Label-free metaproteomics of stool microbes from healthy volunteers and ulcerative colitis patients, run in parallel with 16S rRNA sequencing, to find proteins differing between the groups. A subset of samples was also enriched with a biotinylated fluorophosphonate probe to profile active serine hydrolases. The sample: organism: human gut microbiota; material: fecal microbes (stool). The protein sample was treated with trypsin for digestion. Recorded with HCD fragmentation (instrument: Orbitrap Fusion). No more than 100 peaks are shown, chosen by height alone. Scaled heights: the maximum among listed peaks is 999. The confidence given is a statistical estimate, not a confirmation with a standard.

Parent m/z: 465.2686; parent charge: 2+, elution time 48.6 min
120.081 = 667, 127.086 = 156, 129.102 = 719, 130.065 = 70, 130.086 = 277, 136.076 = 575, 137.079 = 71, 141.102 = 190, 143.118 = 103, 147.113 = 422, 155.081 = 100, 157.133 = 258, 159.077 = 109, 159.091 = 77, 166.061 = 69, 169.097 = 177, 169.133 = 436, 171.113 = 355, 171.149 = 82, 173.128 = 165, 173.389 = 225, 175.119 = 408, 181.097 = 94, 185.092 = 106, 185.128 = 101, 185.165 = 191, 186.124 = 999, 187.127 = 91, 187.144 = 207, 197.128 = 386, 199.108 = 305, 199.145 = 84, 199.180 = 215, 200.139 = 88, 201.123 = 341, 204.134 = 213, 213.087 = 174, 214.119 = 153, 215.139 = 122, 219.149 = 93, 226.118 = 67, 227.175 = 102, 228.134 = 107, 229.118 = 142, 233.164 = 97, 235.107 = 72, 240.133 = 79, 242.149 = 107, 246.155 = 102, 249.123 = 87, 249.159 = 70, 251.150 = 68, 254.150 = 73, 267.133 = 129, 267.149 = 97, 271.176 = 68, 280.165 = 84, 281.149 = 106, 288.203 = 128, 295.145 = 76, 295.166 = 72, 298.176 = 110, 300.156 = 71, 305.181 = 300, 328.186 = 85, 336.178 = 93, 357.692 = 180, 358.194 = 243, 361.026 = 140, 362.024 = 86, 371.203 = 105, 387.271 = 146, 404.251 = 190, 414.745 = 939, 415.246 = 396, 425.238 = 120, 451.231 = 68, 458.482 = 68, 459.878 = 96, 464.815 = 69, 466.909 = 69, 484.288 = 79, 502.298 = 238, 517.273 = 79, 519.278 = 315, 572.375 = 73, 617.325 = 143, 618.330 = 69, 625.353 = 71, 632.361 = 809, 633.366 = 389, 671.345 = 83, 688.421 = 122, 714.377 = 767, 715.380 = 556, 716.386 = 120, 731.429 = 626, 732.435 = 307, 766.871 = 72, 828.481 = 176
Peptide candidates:
- TPVLDVTGK	confident
Formula: C41H72N10O14
Calculated monoisotopic mass: 928.5229 Da
Precursor error: -0.3 ppm
Share of listed intensity explained: 41%
Cleavages seen: 8 of 8
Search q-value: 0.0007
Measured neutral mass: 928.523 Da
Peptide ends: one end was not made by the enzyme
Order not shown by the fragments: none
Peaks accounted for: 186.12 is y2-H2O | 414.75 is y8^2 | 632.36 is y6 | 129.10 is y1-H2O | 731.43 is y7 | 147.11 is y1 | 415.25 is y8^2+i | 633.37 is y6+i | 171.11 is a2 | 519.28 is y5 | 732.44 is y7+i | 199.11 is b2 | 305.18 is y3 | 130.09 is y1-NH3 | 204.13 is y2 | 404.25 is y4 | 828.48 is y8 | 425.24 is PVLD internal | 298.18 is b3 | 181.10 is b2-H2O | 187.13 is y2-H2O+i | 328.19 is VLD internal | 280.17 is b3-H2O | 625.35 is b6